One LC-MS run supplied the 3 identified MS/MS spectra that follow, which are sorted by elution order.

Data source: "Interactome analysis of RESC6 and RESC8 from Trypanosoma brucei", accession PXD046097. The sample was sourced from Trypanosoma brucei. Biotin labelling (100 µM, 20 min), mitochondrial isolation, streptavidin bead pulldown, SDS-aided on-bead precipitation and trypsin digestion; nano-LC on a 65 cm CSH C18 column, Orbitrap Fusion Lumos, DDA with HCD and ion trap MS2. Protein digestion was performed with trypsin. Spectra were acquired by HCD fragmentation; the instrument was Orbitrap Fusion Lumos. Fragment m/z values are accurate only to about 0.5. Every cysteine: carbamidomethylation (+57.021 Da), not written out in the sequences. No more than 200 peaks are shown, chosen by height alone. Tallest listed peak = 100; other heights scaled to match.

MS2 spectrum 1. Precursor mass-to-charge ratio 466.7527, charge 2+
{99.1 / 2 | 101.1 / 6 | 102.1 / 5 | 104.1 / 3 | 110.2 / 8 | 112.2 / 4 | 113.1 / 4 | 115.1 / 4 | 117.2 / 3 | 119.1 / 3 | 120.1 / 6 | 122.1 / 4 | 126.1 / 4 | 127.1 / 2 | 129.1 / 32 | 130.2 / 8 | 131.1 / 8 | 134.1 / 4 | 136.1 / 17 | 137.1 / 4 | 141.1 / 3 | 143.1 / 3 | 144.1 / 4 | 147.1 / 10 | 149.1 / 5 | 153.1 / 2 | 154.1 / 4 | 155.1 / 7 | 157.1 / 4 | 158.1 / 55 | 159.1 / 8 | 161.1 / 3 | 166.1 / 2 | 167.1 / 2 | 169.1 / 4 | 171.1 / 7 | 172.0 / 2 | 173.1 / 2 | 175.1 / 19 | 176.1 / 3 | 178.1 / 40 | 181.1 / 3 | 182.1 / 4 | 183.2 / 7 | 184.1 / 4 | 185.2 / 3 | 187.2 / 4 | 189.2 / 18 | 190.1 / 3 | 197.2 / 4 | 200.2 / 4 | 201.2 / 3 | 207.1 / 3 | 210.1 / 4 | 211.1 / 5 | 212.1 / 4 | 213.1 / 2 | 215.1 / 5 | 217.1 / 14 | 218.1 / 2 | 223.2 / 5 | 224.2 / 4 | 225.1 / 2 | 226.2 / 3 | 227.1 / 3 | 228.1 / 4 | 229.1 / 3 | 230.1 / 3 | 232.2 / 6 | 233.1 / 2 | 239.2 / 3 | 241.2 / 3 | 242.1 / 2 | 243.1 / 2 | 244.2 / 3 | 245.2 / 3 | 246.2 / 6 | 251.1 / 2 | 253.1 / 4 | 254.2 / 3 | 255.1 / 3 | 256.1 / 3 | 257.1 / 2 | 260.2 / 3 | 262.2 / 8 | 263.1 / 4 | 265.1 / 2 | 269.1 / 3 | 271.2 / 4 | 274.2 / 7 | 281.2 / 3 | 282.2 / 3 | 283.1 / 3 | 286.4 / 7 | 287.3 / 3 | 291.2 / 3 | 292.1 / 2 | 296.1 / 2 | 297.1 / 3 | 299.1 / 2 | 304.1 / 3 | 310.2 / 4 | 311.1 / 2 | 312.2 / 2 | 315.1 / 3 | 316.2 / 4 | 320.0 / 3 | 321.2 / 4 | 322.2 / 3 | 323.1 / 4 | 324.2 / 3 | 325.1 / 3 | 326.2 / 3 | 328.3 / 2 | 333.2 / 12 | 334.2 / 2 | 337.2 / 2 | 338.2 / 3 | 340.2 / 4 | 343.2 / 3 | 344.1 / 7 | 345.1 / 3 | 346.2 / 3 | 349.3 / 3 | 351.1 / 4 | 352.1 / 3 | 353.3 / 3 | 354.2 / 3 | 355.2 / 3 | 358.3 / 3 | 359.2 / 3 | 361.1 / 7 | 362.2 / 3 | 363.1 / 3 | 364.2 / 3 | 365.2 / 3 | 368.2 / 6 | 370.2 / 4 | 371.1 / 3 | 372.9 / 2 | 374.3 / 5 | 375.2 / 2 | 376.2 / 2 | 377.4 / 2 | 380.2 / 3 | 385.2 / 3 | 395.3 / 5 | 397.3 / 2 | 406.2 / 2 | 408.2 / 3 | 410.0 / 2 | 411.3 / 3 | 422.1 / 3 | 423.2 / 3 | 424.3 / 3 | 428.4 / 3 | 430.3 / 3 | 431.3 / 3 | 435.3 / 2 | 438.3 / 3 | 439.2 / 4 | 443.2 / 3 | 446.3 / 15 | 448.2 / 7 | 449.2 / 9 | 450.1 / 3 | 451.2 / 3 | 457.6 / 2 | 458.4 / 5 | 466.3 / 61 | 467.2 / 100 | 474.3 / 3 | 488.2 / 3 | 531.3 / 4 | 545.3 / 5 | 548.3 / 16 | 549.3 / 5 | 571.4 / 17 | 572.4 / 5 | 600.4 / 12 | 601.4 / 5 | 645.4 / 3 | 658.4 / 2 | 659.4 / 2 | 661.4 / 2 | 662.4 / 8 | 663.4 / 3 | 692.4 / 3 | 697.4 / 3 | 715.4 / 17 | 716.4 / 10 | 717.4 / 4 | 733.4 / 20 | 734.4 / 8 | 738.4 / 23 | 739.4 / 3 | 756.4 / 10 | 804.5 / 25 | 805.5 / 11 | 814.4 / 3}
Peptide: KAANPFER (confidence 90%)
Monoisotopic mass: 931.4876 Da; Precursor mass error: +3.5 ppm; Neutral mass: 931.491 Da
Ions assigned: 101.1 = a1, 120.1 = F immonium, 175.1 = y1, 183.2 = b2-NH3, 200.2 = b2, 271.2 = b3, 368.2 = b4-NH3, 385.2 = b4, 531.3 = y4-NH3, 548.3 = y4, 549.3 = y4 M+1, 662.4 = y5, 663.4 = y5 M+1, 733.4 = y6, 734.4 = y6 M+1, 804.5 = y7, 805.5 = y7 M+1

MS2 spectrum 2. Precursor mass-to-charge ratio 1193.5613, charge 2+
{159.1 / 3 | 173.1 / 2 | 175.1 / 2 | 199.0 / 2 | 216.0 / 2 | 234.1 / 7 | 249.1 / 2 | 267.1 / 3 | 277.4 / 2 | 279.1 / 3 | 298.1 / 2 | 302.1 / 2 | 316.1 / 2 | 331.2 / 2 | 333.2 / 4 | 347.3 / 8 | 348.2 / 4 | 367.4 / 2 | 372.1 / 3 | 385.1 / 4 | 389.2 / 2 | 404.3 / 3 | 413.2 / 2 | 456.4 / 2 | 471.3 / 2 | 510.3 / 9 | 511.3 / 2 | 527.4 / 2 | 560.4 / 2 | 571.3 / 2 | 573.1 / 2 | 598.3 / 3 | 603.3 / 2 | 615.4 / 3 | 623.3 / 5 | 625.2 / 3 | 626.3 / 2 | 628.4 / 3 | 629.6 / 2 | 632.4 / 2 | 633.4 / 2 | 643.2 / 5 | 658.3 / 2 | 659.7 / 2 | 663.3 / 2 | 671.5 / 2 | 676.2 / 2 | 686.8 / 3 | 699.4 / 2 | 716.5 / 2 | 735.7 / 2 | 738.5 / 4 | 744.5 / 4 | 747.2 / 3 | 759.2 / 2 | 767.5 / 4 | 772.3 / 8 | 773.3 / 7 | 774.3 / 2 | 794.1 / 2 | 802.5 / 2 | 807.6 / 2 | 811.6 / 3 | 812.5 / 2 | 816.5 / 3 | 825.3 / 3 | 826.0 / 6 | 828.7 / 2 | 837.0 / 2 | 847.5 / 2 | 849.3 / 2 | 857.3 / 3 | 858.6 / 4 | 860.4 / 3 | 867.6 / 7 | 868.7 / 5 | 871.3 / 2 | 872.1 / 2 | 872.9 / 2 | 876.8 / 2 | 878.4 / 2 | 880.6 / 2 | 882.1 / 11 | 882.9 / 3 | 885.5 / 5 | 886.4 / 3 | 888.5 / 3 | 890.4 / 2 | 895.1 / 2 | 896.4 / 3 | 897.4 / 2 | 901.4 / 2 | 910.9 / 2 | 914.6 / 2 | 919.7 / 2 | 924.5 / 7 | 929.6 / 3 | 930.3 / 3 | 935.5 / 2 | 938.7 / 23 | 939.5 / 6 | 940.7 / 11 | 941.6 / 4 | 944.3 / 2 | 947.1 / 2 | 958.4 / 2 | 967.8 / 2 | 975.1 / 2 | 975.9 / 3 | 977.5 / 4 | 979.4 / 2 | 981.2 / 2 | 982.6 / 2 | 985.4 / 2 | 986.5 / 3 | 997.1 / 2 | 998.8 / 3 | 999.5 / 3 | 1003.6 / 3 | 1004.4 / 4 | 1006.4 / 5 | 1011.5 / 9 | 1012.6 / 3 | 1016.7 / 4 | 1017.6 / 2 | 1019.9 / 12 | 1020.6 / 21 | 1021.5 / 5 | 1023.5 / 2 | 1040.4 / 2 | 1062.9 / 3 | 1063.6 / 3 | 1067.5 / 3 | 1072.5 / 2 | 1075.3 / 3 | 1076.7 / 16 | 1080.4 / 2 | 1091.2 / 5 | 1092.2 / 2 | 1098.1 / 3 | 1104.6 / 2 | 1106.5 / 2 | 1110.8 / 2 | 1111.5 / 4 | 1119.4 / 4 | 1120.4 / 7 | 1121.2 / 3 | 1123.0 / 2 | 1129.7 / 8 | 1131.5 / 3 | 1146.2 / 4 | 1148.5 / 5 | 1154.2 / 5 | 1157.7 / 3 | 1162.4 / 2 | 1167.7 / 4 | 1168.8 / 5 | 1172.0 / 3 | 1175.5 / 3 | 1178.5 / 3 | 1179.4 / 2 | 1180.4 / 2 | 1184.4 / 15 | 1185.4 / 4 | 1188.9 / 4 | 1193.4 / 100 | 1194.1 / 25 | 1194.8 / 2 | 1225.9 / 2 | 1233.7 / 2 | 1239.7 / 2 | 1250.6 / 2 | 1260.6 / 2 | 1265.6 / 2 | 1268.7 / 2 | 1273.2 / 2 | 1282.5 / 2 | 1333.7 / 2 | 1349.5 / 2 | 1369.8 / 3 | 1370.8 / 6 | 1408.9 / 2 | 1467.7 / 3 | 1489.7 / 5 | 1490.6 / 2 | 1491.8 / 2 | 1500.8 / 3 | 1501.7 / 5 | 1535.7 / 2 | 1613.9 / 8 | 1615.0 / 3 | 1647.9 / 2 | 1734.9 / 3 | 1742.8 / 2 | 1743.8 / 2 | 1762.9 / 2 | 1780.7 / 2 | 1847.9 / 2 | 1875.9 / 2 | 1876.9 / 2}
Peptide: FGWDHEIMSDRDCLLYLSK selected as M+1 (confidence 99%)
Monoisotopic mass: 2384.0929 Da; Neutral mass: 2385.108 Da (M+1 peak)
Ions assigned: 159.1 = W immonium, 234.1 = y2, 347.3 = y3, 510.3 = y4, 511.3 = y4 M+1, 623.3 = y5, 625.2 = b5-H2O, 643.2 = b5, 772.3 = b6, 807.6 = y13++, 872.1 = y14++, 878.4 = y7-H2O, 882.1 = b14++, 885.5 = b7, 886.4 = b7 M+1, 896.4 = y7, 897.4 = y7 M+1, 938.7 = b15++, 940.7 = y15++, 1011.5 = y8, 1012.6 = y8 M+1, 1019.9 = b16++, 1076.7 = b17++, 1091.2 = y17++, 1167.7 = y9, 1184.4 = prec-H2O++, 1265.6 = y10-NH3, 1369.8 = y11, 1489.7 = b12, 1490.6 = b12 M+1, 1500.8 = y12, 1613.9 = y13, 1615.0 = y13 M+1, 1742.8 = y14, 1743.8 = y14 M+1

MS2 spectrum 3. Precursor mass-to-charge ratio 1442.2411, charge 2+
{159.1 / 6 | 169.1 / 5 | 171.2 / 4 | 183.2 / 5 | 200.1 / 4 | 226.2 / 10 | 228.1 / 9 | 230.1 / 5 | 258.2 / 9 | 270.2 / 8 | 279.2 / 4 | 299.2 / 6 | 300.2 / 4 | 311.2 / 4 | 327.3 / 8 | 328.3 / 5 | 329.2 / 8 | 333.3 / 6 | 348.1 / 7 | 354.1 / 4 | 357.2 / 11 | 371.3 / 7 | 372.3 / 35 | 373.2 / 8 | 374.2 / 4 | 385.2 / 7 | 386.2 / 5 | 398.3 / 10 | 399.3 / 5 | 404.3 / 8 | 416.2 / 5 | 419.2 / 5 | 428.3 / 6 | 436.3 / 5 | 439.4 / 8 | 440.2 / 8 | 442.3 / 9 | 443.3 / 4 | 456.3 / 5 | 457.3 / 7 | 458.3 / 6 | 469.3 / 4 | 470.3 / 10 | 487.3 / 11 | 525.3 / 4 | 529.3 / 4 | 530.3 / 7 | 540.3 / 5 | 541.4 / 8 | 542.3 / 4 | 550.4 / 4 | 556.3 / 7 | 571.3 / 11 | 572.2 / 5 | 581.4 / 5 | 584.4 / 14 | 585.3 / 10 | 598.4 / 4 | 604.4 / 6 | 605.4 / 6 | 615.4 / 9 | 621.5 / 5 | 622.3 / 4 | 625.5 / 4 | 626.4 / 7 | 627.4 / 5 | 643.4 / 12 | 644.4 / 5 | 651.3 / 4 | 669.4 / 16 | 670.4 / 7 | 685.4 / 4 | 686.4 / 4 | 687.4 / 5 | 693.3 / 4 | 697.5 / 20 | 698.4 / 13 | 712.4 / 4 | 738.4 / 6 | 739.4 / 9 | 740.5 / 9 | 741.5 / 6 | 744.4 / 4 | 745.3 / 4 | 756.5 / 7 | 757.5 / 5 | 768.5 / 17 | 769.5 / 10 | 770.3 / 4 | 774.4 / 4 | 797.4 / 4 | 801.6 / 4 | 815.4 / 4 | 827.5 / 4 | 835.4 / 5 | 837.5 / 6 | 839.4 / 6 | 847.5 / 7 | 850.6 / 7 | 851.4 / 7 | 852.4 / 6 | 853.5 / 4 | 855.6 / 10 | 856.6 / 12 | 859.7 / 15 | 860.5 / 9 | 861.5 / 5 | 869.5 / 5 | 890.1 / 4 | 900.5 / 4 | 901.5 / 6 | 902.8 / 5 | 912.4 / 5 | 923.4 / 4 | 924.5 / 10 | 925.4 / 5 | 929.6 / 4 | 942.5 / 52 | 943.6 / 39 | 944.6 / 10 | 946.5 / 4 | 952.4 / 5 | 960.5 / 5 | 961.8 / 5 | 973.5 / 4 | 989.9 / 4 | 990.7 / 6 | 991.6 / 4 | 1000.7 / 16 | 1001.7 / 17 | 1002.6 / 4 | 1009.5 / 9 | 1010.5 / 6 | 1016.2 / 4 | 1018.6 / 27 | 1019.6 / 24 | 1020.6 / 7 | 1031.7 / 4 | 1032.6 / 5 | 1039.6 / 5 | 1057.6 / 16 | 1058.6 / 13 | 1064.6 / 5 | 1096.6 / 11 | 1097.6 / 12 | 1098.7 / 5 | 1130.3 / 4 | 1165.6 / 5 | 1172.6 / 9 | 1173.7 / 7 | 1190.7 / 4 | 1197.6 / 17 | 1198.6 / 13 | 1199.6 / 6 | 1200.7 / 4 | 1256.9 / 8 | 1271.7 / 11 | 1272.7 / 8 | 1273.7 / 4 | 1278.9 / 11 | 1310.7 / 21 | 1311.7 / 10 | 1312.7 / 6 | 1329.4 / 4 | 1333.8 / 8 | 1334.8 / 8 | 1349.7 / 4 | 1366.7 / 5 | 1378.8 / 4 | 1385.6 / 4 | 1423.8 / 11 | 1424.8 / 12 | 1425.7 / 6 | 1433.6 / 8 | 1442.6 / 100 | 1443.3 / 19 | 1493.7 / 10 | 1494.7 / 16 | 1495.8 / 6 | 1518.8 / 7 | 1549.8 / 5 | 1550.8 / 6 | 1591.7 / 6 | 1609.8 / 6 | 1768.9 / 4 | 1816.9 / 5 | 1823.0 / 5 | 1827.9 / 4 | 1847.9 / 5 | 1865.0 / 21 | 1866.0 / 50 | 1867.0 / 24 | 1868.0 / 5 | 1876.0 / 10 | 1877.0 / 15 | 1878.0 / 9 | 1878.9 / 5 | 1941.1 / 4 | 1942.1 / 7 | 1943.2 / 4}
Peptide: KVVAWLASYPSYFVVDDPTEKDPQK selected as M+1 (confidence 99%)
Monoisotopic mass: 2881.4538 Da; Neutral mass: 2882.468 Da (M+1 peak)
Ions assigned: 159.1 = W immonium, 200.1 = a2, 228.1 = b2, 258.2 = y2-NH3, 327.3 = b3, 372.3 = y3, 373.2 = y3 M+1, 398.3 = b4, 469.3 = y4-H2O, 470.3 = y4-NH3, 487.3 = y4, 584.4 = b5, 598.4 = y5-NH3, 615.4 = y5, 669.4 = a6, 697.5 = b6, 744.4 = y6, 768.5 = b7, 769.5 = b7 M+1, 837.5 = b8-H2O, 855.6 = b8, 942.5 = y8, 943.6 = y8 M+1, 1000.7 = b9-H2O, 1001.7 = b9-NH3, 1002.6 = b9-NH3 M+1, 1018.6 = b9, 1039.6 = y9-H2O, 1057.6 = y9, 1058.6 = y9 M+1, 1097.6 = b10-H2O, 1172.6 = y10, 1173.7 = y10 M+1, 1271.7 = y11, 1272.7 = y11 M+1, 1847.9 = y16-NH3, 1865.0 = y16, 1941.1 = b17